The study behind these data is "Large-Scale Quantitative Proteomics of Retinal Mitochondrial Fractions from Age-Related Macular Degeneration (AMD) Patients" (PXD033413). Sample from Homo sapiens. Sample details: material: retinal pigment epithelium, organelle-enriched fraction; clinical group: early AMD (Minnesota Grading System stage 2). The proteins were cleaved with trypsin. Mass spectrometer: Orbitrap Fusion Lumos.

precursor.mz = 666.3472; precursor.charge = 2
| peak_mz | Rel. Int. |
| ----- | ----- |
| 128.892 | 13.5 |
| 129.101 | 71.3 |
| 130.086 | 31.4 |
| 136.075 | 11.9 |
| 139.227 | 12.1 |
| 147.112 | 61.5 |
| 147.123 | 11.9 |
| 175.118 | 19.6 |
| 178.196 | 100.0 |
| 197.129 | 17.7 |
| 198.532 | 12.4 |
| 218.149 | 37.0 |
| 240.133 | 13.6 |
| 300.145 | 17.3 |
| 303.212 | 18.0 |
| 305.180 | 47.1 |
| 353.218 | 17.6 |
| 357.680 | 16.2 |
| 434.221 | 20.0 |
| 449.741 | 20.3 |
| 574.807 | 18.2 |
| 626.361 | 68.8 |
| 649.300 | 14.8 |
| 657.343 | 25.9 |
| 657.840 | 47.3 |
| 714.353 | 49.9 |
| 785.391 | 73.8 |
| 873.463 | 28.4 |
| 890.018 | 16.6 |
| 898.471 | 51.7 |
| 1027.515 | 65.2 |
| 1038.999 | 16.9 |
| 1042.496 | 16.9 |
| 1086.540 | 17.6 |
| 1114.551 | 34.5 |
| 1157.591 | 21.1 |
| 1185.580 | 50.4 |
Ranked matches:
* RLGNSADALESAK 99%
Chemical formula: C54H94N18O21; Precursor mass error: -3.2 ppm; Matched intensity: 61%; Backbone bonds with an ion: 6 of 12; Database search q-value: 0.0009; From protein: Peroxisomal membrane protein 11B (PEX11B, O96011); Residues: 60-72; Taxon: Homo sapiens; Precursor neutral mass: 1330.680 Da; Residues the ladder does not order: R1-D7
Peaks accounted for: y1-H2O = 129.101 | y1-NH3 = 130.086 | y1 = 147.112 | y2 = 218.149 | y3 = 305.180 | b7^2 = 357.680 | y4 = 434.221 | b9^2 = 449.741 | prec-H2O^2 = 657.343 | prec-NH3^2 = 657.840 | b7 = 714.353 | b8 = 785.391 | b9 = 898.471 | b10 = 1027.515 | b11 = 1114.551 | y12-H2O = 1157.591 | b12 = 1185.580